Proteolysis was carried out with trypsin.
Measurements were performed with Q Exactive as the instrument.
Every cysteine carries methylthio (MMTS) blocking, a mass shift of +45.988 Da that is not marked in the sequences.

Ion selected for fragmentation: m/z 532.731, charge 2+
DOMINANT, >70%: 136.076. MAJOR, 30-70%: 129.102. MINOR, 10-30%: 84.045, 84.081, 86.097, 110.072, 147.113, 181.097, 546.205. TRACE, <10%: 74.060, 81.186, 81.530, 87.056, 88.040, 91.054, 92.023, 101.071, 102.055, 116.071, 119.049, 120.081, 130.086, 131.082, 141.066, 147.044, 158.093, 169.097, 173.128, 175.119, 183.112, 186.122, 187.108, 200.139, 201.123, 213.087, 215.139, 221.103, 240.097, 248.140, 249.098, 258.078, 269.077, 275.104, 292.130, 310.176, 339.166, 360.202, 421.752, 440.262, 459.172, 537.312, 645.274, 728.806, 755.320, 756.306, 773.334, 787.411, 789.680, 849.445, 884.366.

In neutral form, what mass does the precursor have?
1063.447 Da; that is (m/z − 1.00728) times 2.

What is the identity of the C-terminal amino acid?
Lysine (K).

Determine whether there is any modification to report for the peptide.
Nope.

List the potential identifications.
  YQQVSCYK - 0.99

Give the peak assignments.
84.045 [imm(Q-17)] | 84.081 [imm(K-17)] | 101.071 [imm(Q)] | 129.102 [y1-18] | 130.086 [y1-17] | 136.076 [imm(Y)] | 147.113 [y1] | 169.097 [int. VS-18] | 187.108 [int. VS] | 275.104 [b2-17] | 292.130 [b2] | 310.176 [y2] | 459.172 [y3] | 546.205 [y4] | 645.274 [y5] | 755.320 [y6-18] | 756.306 [y6-17] | 773.334 [y6] | 884.366 [y7-17]

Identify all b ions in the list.
b2.

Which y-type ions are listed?
y1, y2, y3, y4, y5 and y6.